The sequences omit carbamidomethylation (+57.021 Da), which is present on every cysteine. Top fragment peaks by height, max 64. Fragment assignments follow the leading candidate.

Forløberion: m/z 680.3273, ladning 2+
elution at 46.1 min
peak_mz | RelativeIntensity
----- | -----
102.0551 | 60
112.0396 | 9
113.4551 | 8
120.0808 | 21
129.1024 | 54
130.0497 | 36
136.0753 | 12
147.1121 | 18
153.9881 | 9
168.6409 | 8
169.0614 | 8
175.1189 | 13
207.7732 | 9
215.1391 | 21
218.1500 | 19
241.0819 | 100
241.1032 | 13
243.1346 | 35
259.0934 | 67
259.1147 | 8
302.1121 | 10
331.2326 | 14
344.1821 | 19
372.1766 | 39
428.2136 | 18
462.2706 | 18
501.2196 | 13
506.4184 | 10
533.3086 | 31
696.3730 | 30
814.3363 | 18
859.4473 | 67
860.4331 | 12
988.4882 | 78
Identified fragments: 147.1121 -> y1 +K, 218.1500 -> y2 +A, 331.2326 -> y3 +L, 462.2706 -> y4 +M, 533.3086 -> y5 +A, 696.3730 -> y6 +Y, 859.4473 -> y7 +Y, 988.4882 -> y8 +E, 130.0497 -> b1 +[+42.0106]-S, 259.0934 -> b2 +E, 372.1766 -> b3 +I, 501.2196 -> b4 +E, 129.1024 -> y1-18, 241.0819 -> b2-18, 102.0551 -> a1, 344.1821 -> a3, 215.1391 -> int(EI-28), 243.1346 -> int(EI), 136.0753 -> immonium Y
Candidate: [+42.0106]-SEIEYYAMLAK
Confidence: very strong, 99%
Modified residues: acetylation on the N-terminus
Calculated mass: 1358.6428 Da
Cleavages seen: 10 of 10

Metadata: The sample was taken from Homo sapiens. Experimental condition: run type: fraction series; strain: Hep3B; material: cells; health: hepatocellular carcinoma; method: Q Exactive, data-dependent LC-MS/MS; fraction: fraction 4. Fragmented using HCD.